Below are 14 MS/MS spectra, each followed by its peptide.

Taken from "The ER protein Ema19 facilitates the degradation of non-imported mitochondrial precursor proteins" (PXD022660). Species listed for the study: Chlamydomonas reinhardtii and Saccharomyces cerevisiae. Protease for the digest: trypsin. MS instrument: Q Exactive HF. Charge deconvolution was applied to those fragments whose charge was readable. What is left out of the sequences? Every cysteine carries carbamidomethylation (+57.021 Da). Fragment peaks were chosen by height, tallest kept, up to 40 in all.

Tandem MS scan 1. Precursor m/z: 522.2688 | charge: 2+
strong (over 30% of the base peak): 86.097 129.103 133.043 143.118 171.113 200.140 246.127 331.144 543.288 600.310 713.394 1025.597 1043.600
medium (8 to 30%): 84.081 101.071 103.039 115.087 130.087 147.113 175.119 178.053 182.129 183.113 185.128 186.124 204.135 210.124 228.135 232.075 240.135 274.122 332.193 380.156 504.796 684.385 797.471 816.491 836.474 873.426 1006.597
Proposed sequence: VACLGPNGAGK
Estimated probability: 0.90
Could also be: VACIGPNGAGK, probability 0.05
Calculated monoisotopic mass: 1042.5230 Da
Order not shown by the fragments: V1-A2, P6-N7, G8-A9
Interpreted peaks for the first candidate: 147.113 y1 +K; 204.135 y2 +G; 332.193 y4 +GA; 543.288 y6 +PN; 600.310 y7 +G; 713.394 y8 +L; 873.426 y9 +C; 171.113 b2 +VA; 331.144 b3 +C; 129.103 y1-18; 130.087 y1-17; 186.124 y2-18; 143.118 a2; 84.081 imm. K-17; 86.097 imm. L/I; 133.043 imm. C(cam)

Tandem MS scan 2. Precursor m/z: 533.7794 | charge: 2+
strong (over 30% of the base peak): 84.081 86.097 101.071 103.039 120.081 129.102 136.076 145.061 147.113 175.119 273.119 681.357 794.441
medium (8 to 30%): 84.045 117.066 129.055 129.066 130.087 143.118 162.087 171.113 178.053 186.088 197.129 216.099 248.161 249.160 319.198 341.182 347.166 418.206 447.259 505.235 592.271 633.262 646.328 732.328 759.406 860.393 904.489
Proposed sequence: SGQLFSQATK
Estimated probability: 0.99
Calculated monoisotopic mass: 1065.5455 Da
Source protein: Importin subunit beta-1 (KAP95, Q06142)
Residues: 836-845
Organism: Saccharomyces cerevisiae
Order not shown by the fragments: S1-G2, F5-S6
Interpreted peaks: 147.113 y1 +K; 248.161 y2 +T; 319.198 y3 +A; 447.259 y4 +Q; 681.357 y6 +FS; 341.182 y6^2+; 794.441 y7 +L; 145.061 b2 +SG; 273.119 b3 +Q; 129.102 y1-18; 130.087 y1-17; 904.489 y8-18; 117.066 a2; 186.088 internal GQ; 216.099 internal SQ; 84.045 imm. Q-17; 84.081 imm. K-17; 86.097 imm. L/I; 101.071 imm. Q; 120.081 imm. F

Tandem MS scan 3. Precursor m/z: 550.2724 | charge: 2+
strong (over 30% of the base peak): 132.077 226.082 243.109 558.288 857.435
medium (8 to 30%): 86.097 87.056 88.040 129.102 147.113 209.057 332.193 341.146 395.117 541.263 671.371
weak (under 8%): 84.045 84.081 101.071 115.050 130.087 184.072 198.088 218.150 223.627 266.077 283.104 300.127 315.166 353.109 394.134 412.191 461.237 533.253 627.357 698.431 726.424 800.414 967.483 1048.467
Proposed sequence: NQGELPENAK
Estimated probability: 0.99
Calculated monoisotopic mass: 1098.5306 Da
Source protein: Eukaryotic translation initiation factor 1A (TIF11, P38912)
Residues: 105-114
Organism: Saccharomyces cerevisiae
Order not shown by the fragments: N1-Q2
Interpreted peaks: 147.113 y1 +K; 218.150 y2 +A; 332.193 y3 +N; 461.237 y4 +E; 558.288 y5 +P; 671.371 y6 +L; 800.414 y7 +E; 857.435 y8 +G; 243.109 b2 +NQ; 300.127 b3 +G; 129.102 y1-18; 130.087 y1-17; 315.166 y3-17; 967.483 y9-18; 226.082 b2-17; 283.104 b3-17; 87.056 a1; 541.263 p-18^2+; 341.146 internal PEN; 84.045 imm. E-18; 84.081 imm. K-17; 86.097 imm. L/I; 101.071 imm. Q

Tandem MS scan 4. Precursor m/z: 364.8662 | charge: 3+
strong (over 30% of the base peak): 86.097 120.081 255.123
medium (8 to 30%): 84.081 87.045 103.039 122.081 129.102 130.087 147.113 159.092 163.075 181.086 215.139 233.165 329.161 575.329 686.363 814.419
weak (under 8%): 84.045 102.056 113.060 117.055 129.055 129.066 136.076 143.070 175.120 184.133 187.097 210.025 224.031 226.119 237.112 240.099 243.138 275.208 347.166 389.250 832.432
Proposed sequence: FIEQWNKK
Estimated probability: 0.99
Calculated monoisotopic mass: 1091.5764 Da
Source protein: ATP-dependent 6-phosphofructokinase subunit alpha (PFK1, P16861)
Residues: 884-891
Organism: Saccharomyces cerevisiae
Order not shown by the fragments: F1-I2, E3-Q4
Interpreted peaks: 147.113 y1 +K; 275.208 y2 +K; 389.250 y3 +N; 575.329 y4 +W; 832.432 y6 +EQ; 129.102 y1-18; 130.087 y1-17; 686.363 y5-17; 814.419 y6-18; 233.165 a2; 84.045 imm. E-18; 84.081 imm. K-17; 86.097 imm. L/I; 102.056 imm. E; 120.081 imm. F; 159.092 imm. W

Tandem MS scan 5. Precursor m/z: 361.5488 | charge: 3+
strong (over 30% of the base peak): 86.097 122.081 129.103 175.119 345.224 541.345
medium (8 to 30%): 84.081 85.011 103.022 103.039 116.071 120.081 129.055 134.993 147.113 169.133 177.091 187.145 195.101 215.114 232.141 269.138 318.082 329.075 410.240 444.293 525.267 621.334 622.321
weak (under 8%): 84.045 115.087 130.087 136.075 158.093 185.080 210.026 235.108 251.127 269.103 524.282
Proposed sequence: QGKLDPVIGR
Estimated probability: 0.99
Calculated monoisotopic mass: 1081.6244 Da
Source protein: Heat shock protein 104 (HSP104, P31539)
Residues: 180-189
Organism: Saccharomyces cerevisiae
Order not shown by the fragments: Q1-D5
Interpreted peaks: 175.119 y1 +R; 232.141 y2 +G; 345.224 y3 +I; 444.293 y4 +V; 541.345 y5 +P; 215.114 y2-17; 410.240 b4-17; 524.282 b5-18; 525.267 b5-17; 621.334 b6-18; 622.321 b6-17; 158.093 a2; 84.045 imm. Q-17; 84.081 imm. K-17; 86.097 imm. L/I

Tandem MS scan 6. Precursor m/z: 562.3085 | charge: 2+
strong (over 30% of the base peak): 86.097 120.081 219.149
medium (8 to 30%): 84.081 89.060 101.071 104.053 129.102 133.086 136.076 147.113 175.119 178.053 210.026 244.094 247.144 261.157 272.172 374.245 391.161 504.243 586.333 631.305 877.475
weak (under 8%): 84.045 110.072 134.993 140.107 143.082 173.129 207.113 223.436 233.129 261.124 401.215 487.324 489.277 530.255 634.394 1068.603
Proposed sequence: FVDQFLINK
Estimated probability: 0.99
Calculated monoisotopic mass: 1122.6073 Da
Source protein: Fe-S cluster assembly protein DRE2 (DRE2, P36152)
Residues: 36-44
Organism: Saccharomyces cerevisiae
Order not shown by the fragments: F1-V2, D3-Q4
Interpreted peaks: 147.113 y1 +K; 261.157 y2 +N; 374.245 y3 +I; 487.324 y4 +L; 634.394 y5 +F; 877.475 y7 +DQ; 247.144 b2 +FV; 129.102 y1-18; 219.149 a2; 244.094 internal DQ; 391.161 internal DQF; 504.243 internal DQFL; 84.045 imm. Q-17; 84.081 imm. K-17; 86.097 imm. L/I; 101.071 imm. Q; 120.081 imm. F

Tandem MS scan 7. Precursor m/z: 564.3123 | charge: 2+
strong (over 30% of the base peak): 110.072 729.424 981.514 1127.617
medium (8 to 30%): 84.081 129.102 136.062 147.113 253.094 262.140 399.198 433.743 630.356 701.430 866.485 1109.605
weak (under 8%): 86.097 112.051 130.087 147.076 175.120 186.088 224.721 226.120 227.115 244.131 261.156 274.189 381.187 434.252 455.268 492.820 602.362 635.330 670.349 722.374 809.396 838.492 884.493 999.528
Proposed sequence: SRTLTAVHDK
Estimated probability: 0.99
Calculated monoisotopic mass: 1126.6095 Da
Order not shown by the fragments: S1-R2, T3-L4, T5-A6
Interpreted peaks: 147.113 y1 +K; 262.140 y2 +D; 399.198 y3 +H; 670.349 y6 +TAV; 884.493 y8 +TL; 630.356 b6; 729.424 b7 +V; 866.485 b8 +H; 433.743 b8^2+; 981.514 b9 +D; 129.102 y1-18; 130.087 y1-17; 244.131 y2-18; 381.187 y3-18; 227.115 b2-17; 602.362 a6; 701.430 a7; 838.492 a8; 1127.617 p; 253.094 internal HD; 84.081 imm. K-17; 86.097 imm. L/I; 110.072 imm. H

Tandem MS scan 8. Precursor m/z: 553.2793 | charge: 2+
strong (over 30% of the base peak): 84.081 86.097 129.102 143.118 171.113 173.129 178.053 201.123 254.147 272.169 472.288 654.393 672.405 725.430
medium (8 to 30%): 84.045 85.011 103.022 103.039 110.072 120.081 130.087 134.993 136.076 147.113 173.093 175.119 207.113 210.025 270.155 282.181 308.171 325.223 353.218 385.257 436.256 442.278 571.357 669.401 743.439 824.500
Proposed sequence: GMTM(ox)QVAVPR
Estimated probability: 0.85
Calculated monoisotopic mass: 1104.5420 Da
Source protein: Fatty acid synthase subunit beta (FAS1, P07149)
Residues: 1835-1844
Organism: Saccharomyces cerevisiae
Order not shown by the fragments: G1-M4, Q5-V6, A7-V8
Interpreted peaks: 175.119 y1 +R; 272.169 y2 +P; 442.278 y4 +AV; 669.401 y6 +QV; 84.045 imm. Q-17

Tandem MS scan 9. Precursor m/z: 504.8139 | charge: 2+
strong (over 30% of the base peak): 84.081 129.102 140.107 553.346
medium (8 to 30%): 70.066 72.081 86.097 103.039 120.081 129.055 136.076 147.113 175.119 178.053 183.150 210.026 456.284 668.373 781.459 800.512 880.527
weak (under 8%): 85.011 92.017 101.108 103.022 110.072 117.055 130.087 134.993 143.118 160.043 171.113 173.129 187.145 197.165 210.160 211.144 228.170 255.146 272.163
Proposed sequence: KVIDPIAPR
Estimated probability: 0.99
Calculated monoisotopic mass: 1007.6128 Da
Source protein: Glutamate--tRNA ligase, cytoplasmic (GUS1, P46655)
Residues: 503-511
Organism: Saccharomyces cerevisiae
Order not shown by the fragments: P5-P8
Interpreted peaks: 175.119 y1 +R; 553.346 y5; 668.373 y6 +D; 781.459 y7 +I; 880.527 y8 +V; 228.170 b2 +KV; 456.284 b4 +ID; 255.146 y2-17; 210.160 b2-18; 211.144 b2-17; 101.108 a1; 70.066 imm. P; 72.081 imm. V; 84.081 imm. K-17; 86.097 imm. L/I

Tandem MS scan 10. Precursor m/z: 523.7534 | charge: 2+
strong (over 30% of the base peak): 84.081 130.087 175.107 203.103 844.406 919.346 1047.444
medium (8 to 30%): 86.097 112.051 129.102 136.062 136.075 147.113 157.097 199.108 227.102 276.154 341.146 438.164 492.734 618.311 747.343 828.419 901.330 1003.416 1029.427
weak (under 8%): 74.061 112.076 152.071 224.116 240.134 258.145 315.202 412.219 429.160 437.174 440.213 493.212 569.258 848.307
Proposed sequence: TTPENVEEK
Estimated probability: 0.99
Calculated monoisotopic mass: 1045.4928 Da
Source protein: Eukaryotic initiation factor 4F subunit p150 (TIF4631, P39935)
Residues: 241-249
Organism: Saccharomyces cerevisiae
Order not shown by the fragments: N5-E7
Interpreted peaks: 147.113 y1 +K; 276.154 y2 +E; 618.311 y5 +NVE; 747.343 y6 +E; 844.406 y7 +P; 203.103 b2 +TT; 129.102 y1-18; 130.087 y1-17; 258.145 y2-18; 74.061 a1; 175.107 a2; 341.146 internal PEN; 440.213 internal PENV; 569.258 internal PENVE; 84.081 imm. K-17

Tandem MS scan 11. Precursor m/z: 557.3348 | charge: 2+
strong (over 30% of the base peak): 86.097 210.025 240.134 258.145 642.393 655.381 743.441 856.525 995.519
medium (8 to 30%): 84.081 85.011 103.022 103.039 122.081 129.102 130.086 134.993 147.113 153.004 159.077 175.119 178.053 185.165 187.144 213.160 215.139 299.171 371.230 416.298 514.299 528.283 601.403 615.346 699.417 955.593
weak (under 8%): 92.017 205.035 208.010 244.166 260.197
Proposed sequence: GTVITPEIRK
Estimated probability: 0.99
Calculated monoisotopic mass: 1112.6554 Da
Source protein: Endoplasmic reticulum transmembrane helix translocase (SPF1, P39986)
Residues: 899-908
Organism: Saccharomyces cerevisiae
Order not shown by the fragments: G1-T2, P6-E7, I8-R9
Interpreted peaks: 147.113 y1 +K; 416.298 y3 +IR; 642.393 y5 +PE; 743.441 y6 +T; 856.525 y7 +I; 955.593 y8 +V; 159.077 b2 +GT; 258.145 b3 +V; 371.230 b4 +I; 129.102 y1-18; 130.086 y1-17; 240.134 b3-18; 185.165 internal VI-28; 187.144 internal IT-28; 213.160 internal VI; 215.139 internal IT; 84.081 imm. K-17; 86.097 imm. L/I

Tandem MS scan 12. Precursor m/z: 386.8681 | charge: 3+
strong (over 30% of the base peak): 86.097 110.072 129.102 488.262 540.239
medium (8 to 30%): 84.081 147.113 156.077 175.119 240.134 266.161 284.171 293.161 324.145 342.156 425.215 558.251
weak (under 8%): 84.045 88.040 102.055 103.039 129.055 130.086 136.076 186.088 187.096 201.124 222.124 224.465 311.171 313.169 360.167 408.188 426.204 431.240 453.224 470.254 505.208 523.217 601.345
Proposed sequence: EKANDIGFHK
Estimated probability: 0.99
Calculated monoisotopic mass: 1157.5829 Da
Source protein: Small ribosomal subunit protein uS14B (RPS29B, P41058)
Residues: 45-54
Organism: Saccharomyces cerevisiae
Order not shown by the fragments: E1-D5
Interpreted peaks: 147.113 y1 +K; 284.171 y2 +H; 431.240 y3 +F; 488.262 y4 +G; 601.345 y5 +I; 558.251 b5; 129.102 y1-18; 130.086 y1-17; 266.161 y2-18; 470.254 y4-18; 240.134 b2-18; 311.171 b3-18; 425.215 b4-18; 540.239 b5-18; 102.055 a1; 186.088 internal AN; 342.156 internal GFH; 84.045 imm. E-18; 84.081 imm. K-17; 86.097 imm. L/I; 88.040 imm. D; 110.072 imm. H

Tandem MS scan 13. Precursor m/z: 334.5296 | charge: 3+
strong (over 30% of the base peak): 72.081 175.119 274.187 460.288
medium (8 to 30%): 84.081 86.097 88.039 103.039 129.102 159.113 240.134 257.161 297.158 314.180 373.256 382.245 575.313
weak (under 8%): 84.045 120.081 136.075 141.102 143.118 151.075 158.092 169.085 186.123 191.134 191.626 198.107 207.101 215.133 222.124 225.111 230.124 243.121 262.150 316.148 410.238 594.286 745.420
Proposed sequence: QKGIDSVVR
Estimated probability: 0.99
Calculated monoisotopic mass: 1000.5665 Da
Source protein: Large ribosomal subunit protein eL32 (RPL32, P38061)
Residues: 35-43
Organism: Saccharomyces cerevisiae
Order not shown by the fragments: Q1-K2
Interpreted peaks: 175.119 y1 +R; 274.187 y2 +V; 373.256 y3 +V; 460.288 y4 +S; 575.313 y5 +D; 745.420 y7 +GI; 257.161 b2 +QK; 314.180 b3 +G; 158.092 y1-17; 240.134 b2-17; 120.081 b2-18^2+; 297.158 b3-17; 410.238 b4-17; 186.123 internal KG; 316.148 internal IDS; 72.081 imm. V; 84.045 imm. Q-17; 84.081 imm. K-17; 86.097 imm. L/I; 88.039 imm. D

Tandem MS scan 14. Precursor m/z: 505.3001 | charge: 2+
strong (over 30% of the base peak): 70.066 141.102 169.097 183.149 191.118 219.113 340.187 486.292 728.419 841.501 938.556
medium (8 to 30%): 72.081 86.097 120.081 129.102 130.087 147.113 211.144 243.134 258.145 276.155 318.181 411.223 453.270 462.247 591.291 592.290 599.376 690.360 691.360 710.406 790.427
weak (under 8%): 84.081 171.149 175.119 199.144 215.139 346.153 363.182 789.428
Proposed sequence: APIEIPLEK
Estimated probability: 0.99
Calculated monoisotopic mass: 1008.5855 Da
Source protein: Protein SCP160 (SCP160, P06105)
Residues: 1057-1065
Organism: Saccharomyces cerevisiae
Order not shown by the fragments: P6-L7
Interpreted peaks: 147.113 y1 +K; 276.155 y2 +E; 486.292 y4 +PL; 599.376 y5 +I; 728.419 y6 +E; 841.501 y7 +I; 938.556 y8 +P; 169.097 b2 +AP; 411.223 b4 +IE; 129.102 y1-18; 130.087 y1-17; 258.145 y2-18; 710.406 y6-18; 141.102 a2; 183.149 internal PI-28; 211.144 internal PI; 215.139 internal IE-28; 243.134 internal IE; 340.187 internal PIE; 453.270 internal PIEI; 70.066 imm. P; 84.081 imm. K-17; 86.097 imm. L/I